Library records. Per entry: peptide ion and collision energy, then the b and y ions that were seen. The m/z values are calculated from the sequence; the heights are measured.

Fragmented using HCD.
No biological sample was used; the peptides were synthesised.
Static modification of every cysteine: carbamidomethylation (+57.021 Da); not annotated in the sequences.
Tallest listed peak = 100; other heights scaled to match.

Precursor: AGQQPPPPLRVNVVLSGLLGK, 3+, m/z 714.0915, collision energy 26
942.575 <3> "y18++"
878.546 <100> "y17++"
830.019 <22> "y16++"
786.508 <1> "y8+"
781.493 <8> "y15++"
732.967 <2> "y14++"
687.440 <2> "y7+"
574.356 <1> "y6+"
482.236 <3> "b5+"
385.183 <18> "b4+"
317.218 <1> "y3+"
257.124 <21> "b3+"
204.134 <1> "y2+"
129.066 <3> "b2+"

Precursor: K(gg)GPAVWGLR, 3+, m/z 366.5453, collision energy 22
701.409 <5> "y6+"
630.372 <10> "y5+"
567.325 <58> "b5+"
531.304 <100> "y4+"
468.257 <74> "b4+"
399.735 <2> "y7++"
397.219 <3> "b3+"
377.206 <2> "b6++"
345.224 <72> "y3+"
315.690 <3> "y5++"
300.167 <9> "b2+"
288.203 <5> "y2+"
284.166 <1> "b5++"
266.156 <19> "y4++"
234.632 <2> "b4++"
199.113 <1> "b3++"
175.119 <5> "y1+"

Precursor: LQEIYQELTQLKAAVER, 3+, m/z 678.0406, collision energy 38
1548.838 <6> "y13+"
1385.775 <11> "y12+"
1257.716 <43> "y11+"
1128.674 <46> "y10+"
1015.589 <81> "y9+"
914.542 <50> "y8+"
895.986 <6> "y15++"
831.465 <7> "y14++"
786.483 <57> "y7+"
774.923 <27> "y13++"
693.391 <14> "y12++"
673.399 <78> "y6+"
647.340 <2> "b5+"
629.362 <21> "y11++"
564.840 <16> "y10++"
545.304 <81> "y5+"
508.298 <19> "y9++"
484.277 <5> "b4+"
474.267 <33> "y4+"
457.775 <4> "y8++"
403.230 <15> "y3+"
371.193 <77> "b3+"
337.203 <2> "y6++"
304.162 <15> "y2+"
242.150 <100> "b2+"
175.119 <49> "y1+"

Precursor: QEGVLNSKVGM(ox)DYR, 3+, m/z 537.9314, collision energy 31
1085.504 <4> "y9+"
971.461 <8> "y8+"
884.429 <8> "y7+"
756.334 <51> "y6+"
742.364 <8> "y13++"
677.843 <38> "y12++"
657.266 <57> "y5+"
649.332 <5> "y11++"
599.798 <89> "y10++"
543.256 <51> "y9++"
486.234 <20> "y8++"
453.209 <3> "y3+"
442.718 <14> "y7++"
414.198 <1> "b4+"
378.671 <2> "y6++"
338.182 <100> "y2+"
315.130 <3> "b3+"
258.108 <8> "b2+"
175.119 <8> "y1+"

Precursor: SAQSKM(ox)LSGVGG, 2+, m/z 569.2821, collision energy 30
1005.503 <21> "b10+"
979.488 <9> "y10+"
906.435 <100> "b9+"
851.429 <26> "y9+"
849.413 <23> "b8+"
764.397 <11> "y8+"
762.381 <22> "b7+"
503.255 <9> "b10++"
489.267 <57> "y6+"
453.721 <33> "b9++"
425.210 <10> "b8++"
376.183 <8> "y5+"
374.167 <10> "b4+"
289.151 <10> "y4+"
287.135 <11> "b3+"
232.129 <18> "y3+"
159.076 <39> "b2+"
133.061 <61> "y2+"

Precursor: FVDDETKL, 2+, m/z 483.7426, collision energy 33
819.409 <29> "y7+"
720.341 <100> "y6+"
605.314 <20> "y5+"
490.287 <12> "y4+"
477.198 <2> "b4+"
362.171 <5> "b3+"
361.245 <34> "y3+"
260.197 <54> "y2+"
247.144 <27> "b2+"
132.102 <5> "y1+"

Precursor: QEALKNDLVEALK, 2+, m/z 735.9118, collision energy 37
1213.715 <22> "y11+"
1211.627 <4> "b11+"
1142.678 <11> "y10+"
1029.594 <46> "y9+"
1011.547 <3> "b9+"
912.479 <13> "b8+"
901.499 <65> "y8+"
799.394 <4> "b7+"
787.456 <20> "y7+"
684.367 <3> "b6+"
672.429 <22> "y6+"
671.882 <3> "y12++"
607.361 <12> "y11++"
571.843 <2> "y10++"
570.325 <21> "b5+"
559.345 <19> "y5+"
515.301 <13> "y9++"
460.277 <45> "y4+"
456.743 <2> "b8++"
442.230 <24> "b4+"
331.234 <50> "y3+"
329.146 <75> "b3+"
260.197 <58> "y2+"
258.108 <58> "b2+"
147.113 <100> "y1+"

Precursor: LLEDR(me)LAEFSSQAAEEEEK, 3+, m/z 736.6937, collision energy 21
1254.548 <6> "y11+"
1188.626 <7> "b10+"
1107.480 <25> "y10+"
1101.594 <22> "b9+"
1020.448 <39> "y9+"
991.453 <34> "y17++"
954.525 <22> "b8+"
933.416 <31> "y8+"
902.442 <7> "b16++"
837.920 <16> "b15++"
825.483 <6> "b7+"
805.357 <81> "y7+"
773.399 <26> "b14++"
737.880 <100> "b13++"
734.320 <99> "y6+"
702.362 <74> "b12++"
663.283 <37> "y5+"
638.333 <5> "b11++"
627.778 <17> "y11++"
594.817 <42> "b10++"
554.244 <18> "y10++"
551.301 <22> "b9++"
534.241 <8> "y4+"
510.728 <7> "y9++"
477.766 <9> "b8++"
467.212 <15> "y8++"
405.198 <5> "y3+"
276.155 <5> "y2+"
147.113 <7> "y1+"

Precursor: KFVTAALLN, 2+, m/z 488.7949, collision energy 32
844.529 <14> "b8+"
731.445 <70> "b7+"
618.361 <41> "b6+"
547.324 <8> "b5+"
476.287 <4> "b4+"
375.239 <9> "b3+"
246.145 <22> "y2+"
133.061 <100> "y1+"

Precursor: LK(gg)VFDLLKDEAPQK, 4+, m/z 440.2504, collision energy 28
943.561 <8> "b7+"
928.510 <12> "y8+"
830.477 <7> "b6+"
815.426 <37> "y7+"
717.393 <26> "b5+"
701.882 <40> "y12++"
693.885 <4> "b11++"
687.331 <44> "y6+"
658.366 <24> "b10++"
652.348 <80> "y11++"
602.366 <9> "b4+"
593.845 <10> "b9++"
578.814 <100> "y10++"
572.304 <12> "y5+"
548.970 <19> "y13+++"
521.301 <39> "y9++"
468.257 <3> "y12+++"
464.759 <52> "y8++"
455.298 <34> "b3+"
443.261 <12> "y4+"
435.235 <4> "y11+++"
408.217 <27> "y7++"
372.224 <91> "y3+"
359.200 <5> "b5++"
356.229 <29> "b2+"
275.171 <8> "y2+"
186.616 <22> "y3++"
178.618 <2> "b2++"
147.113 <18> "y1+"

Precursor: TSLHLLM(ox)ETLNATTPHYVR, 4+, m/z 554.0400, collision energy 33
1058.538 <13> "y9+"
944.495 <20> "y8+"
941.476 <11> "b8+"
873.458 <32> "y7+"
812.433 <14> "b7+"
772.410 <32> "y6+"
671.362 <100> "y5+"
665.398 <28> "b6+"
636.838 <2> "y11++"
586.315 <11> "y10++"
574.310 <13> "y4+"
552.314 <22> "b5+"
529.773 <23> "y9++"
521.766 <15> "b9++"
472.751 <13> "y8++"
471.242 <7> "b8++"
439.230 <21> "b4+"
437.251 <20> "y3+"
406.720 <8> "b7++"
386.709 <8> "y6++"
336.185 <45> "y5++"
287.658 <12> "y4++"
274.187 <7> "y2+"
189.087 <8> "b2+"
175.119 <14> "y1+"

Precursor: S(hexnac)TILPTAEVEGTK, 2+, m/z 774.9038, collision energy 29
1157.641 <6> "y11+"
1044.557 <17> "y10+"
931.473 <100> "y9+"
834.420 <3> "y8+"
733.373 <6> "y7+"
662.336 <4> "y6+"
533.293 <7> "y5+"
522.782 <7> "y10++"
466.240 <14> "y9++"
434.225 <4> "y4+"

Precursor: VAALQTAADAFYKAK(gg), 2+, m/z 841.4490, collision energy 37
1199.605 <12> "y10+"
1098.558 <10> "y9+"
1027.521 <11> "y8+"
956.484 <10> "y7+"
841.441 <20> "b9+"
770.420 <16> "y5+"
623.351 <27> "y4+"
483.293 <3> "b5+"
460.288 <50> "y3+"
355.234 <7> "b4+"
332.193 <34> "y2+"
261.156 <21> "y1+"
242.150 <100> "b3+"
171.113 <63> "b2+"